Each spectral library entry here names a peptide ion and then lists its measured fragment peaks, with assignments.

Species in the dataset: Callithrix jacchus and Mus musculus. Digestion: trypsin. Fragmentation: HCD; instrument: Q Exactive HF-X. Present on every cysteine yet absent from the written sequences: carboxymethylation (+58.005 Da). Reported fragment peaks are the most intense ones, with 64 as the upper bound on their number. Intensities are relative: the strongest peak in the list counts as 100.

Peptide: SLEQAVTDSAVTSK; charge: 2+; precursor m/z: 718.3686
(173.128,100) <a2>; (1009.604,92); (808.403,77) <y8>; (129.102,73) <y1-18>; (627.381,68); (201.123,67) <b2>
(200.103,66); (907.471,55) <y9>; (175.119,44); (110.071,42); (240.098,40); (978.511,40) <y10>
(335.192,37) <y3>; (700.378,37); (101.071,33) <imm(Q)>; (271.142,30); (159.076,29); (389.179,29)
(258.108,28); (707.354,28) <y7>; (682.364,27); (501.264,27) <a5>; (311.135,26) <internal-EQA-18>; (147.113,26) <y1>
(304.215,25); (136.076,25); (569.274,24); (131.081,24); (183.075,23); (102.055,22) <imm(E)>
(258.144,22) <internal-SAV>; (423.235,22); (171.113,21); (592.327,21) <y6>; (212.103,21); (197.128,21)
(411.198,21); (233.128,21); (430.244,21); (240.134,21) <internal-SAV-18>; (329.145,21) <internal-EQA>; (274.103,20) <internal-DSA>
(340.161,20); (529.260,19) <b5>; (908.458,18); (817.366,17); (330.164,17) <b3>; (883.482,17)
(169.134,16); (1013.461,16); (429.211,15); (143.118,15); (813.481,15); (341.183,15)
(130.086,14) <y1-17>; (425.222,14); (563.229,14); (1080.621,14); (297.156,14); (1235.595,13) <y12>
(434.261,13) <y4>; (254.149,13); (214.119,13); (633.372,13)
Assignment confidence: 0.99

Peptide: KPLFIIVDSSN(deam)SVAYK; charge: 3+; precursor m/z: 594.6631
(129.102,100) <y1-18>; (599.388,89) <b5>; (219.149,77); (147.112,74) <y1>; (712.475,70) <b6>; (767.887,68)
(647.313,61); (136.075,61) <imm(Y)>; (175.119,58); (794.382,54); (201.123,50); (841.419,46)
(703.367,46); (759.396,45); (130.086,42) <y1-17>; (645.852,40); (207.112,39); (682.339,34) <y6>
(173.128,32); (971.434,31) <y9>; (173.092,30); (197.128,30); (381.212,30) <y3>; (185.164,29)
(231.097,28); (159.092,26); (187.108,26); (157.133,26); (260.196,24); (244.165,24)
(247.144,23); (887.457,22); (203.102,22); (587.352,22); (769.376,21) <y7>; (310.176,21) <y2>
(567.316,21) <y5>; (229.117,21); (767.389,20); (486.308,18) <b4>; (213.160,18); (856.406,18) <y8>
(572.316,18); (235.107,17); (358.211,17) <internal-PLF>; (646.365,17); (215.103,16); (272.171,16)
(894.459,16); (870.432,16); (304.189,16); (211.143,16); (143.118,15); (171.112,15)
(645.355,15); (199.180,15); (215.138,15); (392.149,15); (372.231,15); (217.116,14)
(339.239,14) <b3>; (758.886,14); (387.271,14); (471.299,14) <internal-PLFI>
Assignment confidence: 0.99